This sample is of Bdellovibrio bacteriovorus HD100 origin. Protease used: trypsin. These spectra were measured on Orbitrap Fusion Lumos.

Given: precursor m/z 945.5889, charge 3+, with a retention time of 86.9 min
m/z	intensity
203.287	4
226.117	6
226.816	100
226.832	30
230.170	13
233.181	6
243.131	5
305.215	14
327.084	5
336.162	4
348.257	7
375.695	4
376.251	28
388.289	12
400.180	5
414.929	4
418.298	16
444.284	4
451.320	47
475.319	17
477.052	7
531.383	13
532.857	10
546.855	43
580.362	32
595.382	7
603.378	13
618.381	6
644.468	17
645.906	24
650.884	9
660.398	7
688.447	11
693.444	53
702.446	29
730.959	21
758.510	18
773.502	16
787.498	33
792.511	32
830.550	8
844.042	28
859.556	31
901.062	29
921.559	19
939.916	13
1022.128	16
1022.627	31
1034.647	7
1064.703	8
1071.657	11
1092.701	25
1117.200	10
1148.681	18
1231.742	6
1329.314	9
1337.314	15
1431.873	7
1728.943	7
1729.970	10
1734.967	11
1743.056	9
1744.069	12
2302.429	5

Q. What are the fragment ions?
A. 693.444 y3; 451.320 y1; 546.855 b5^2; 787.498 b10^2; 580.362 y2; 792.511 y4; 1022.627 b14^2+i; 702.446 b8^2; 901.062 b12^2; 376.251 b1; 844.042 b11^2; 1092.701 b5; 645.906 b7^2; 730.959 b9^2; 921.559 y5; 1148.681 y7; 475.319 b2; 1022.128 b14^2; 305.215 intact tag; 939.916 p-NH3^3; 603.378 b3; 1744.069 y13+i; 1071.657 b15^2; 1743.056 y13; 1064.703 a5; 348.257 a1; 1034.647 y6; 660.398 b4; 595.382 b6^2; 1431.873 y10

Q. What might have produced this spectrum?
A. (tmtpro)-AVQGK(tmtpro)PTIGLLNLEVLEK(tmtpro)
Posterior probability: 99%

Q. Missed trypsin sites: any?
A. None were missed.

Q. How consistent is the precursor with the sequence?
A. Taking 945.5894 as the calculated m/z, the error equals -0.5 ppm.

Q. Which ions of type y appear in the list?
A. y1, y2, y3, y4, y5, y6, y7, y10 and y13.